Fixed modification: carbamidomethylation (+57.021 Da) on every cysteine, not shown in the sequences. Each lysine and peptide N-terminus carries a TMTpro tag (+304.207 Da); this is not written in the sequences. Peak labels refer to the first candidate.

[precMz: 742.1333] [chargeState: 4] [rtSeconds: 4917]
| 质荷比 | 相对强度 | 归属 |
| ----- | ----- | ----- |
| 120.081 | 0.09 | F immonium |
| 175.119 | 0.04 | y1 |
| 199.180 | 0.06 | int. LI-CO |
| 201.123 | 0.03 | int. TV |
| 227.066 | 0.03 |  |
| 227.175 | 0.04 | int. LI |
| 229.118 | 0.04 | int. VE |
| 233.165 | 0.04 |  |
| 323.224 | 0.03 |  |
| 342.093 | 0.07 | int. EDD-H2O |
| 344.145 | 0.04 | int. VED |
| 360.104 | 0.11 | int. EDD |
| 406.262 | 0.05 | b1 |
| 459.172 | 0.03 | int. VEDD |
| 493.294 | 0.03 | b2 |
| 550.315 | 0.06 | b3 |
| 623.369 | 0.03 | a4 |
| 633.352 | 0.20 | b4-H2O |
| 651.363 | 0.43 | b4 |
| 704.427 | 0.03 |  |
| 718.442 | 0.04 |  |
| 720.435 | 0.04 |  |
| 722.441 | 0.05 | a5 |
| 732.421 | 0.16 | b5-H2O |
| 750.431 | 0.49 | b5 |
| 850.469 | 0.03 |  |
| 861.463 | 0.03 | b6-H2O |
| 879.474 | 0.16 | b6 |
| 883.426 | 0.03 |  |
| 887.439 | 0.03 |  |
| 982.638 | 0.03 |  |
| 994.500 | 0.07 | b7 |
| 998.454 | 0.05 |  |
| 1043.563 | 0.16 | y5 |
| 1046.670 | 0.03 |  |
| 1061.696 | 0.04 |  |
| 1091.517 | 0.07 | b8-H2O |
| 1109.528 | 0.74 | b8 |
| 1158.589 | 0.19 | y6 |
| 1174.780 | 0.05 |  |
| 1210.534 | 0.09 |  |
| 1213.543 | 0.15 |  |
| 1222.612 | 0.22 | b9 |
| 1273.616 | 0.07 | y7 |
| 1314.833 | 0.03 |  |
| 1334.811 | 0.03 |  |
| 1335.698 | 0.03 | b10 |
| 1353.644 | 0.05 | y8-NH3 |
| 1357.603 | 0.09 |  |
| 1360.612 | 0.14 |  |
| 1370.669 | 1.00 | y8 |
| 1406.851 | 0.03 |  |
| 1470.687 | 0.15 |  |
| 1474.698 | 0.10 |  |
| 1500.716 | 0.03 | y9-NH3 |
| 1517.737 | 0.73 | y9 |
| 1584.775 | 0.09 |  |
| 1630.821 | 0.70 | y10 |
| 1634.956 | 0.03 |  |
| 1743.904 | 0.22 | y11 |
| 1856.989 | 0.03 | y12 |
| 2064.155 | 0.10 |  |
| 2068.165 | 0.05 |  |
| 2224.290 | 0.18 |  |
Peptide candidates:
  TSGTVEDDLIIFPDDCEFKR (99%)
Modifications: only the fixed ones; Monoisotopic mass: 2964.5036 Da; Precursor error: +0.2 ppm; Matched intensity: 79%; Backbone bonds with an ion: 16 of 19; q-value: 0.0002; Protein: Proteasomal ubiquitin receptor ADRM1 (Adrm1, Q9JMB5); Protein's organism: Rattus norvegicus; Measured neutral mass: 2964.504 Da; Order not fixed by the main ion series: C16-K19

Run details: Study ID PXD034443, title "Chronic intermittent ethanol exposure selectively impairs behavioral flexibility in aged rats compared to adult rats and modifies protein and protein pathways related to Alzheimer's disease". Sample origin: Rattus norvegicus. The sample: material: hippocampus; time: aged (70 weeks old at start); tmt mix: ethanol gavage and water gavage rats; fraction: 16. Proteolysis: trypsin. MS used: Q Exactive HF.